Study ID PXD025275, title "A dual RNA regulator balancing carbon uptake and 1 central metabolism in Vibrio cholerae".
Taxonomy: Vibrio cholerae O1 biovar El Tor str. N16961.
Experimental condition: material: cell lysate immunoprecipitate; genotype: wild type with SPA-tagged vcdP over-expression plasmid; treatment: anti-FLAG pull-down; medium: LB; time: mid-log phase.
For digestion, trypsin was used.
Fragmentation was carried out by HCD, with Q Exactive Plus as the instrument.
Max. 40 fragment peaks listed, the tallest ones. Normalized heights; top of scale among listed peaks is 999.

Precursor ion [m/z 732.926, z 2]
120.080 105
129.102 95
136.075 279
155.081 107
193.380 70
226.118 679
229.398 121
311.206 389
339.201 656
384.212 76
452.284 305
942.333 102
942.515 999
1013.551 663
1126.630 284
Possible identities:
1. [Delta:H(2)C(2)]-AGALIAPISIVEER (low, 40%)
Peaks accounted for:
b2 155.081
b3 226.118
a4 311.206
b4 339.201
b5 452.284
y8 942.515
y9 1013.551
y10 1126.630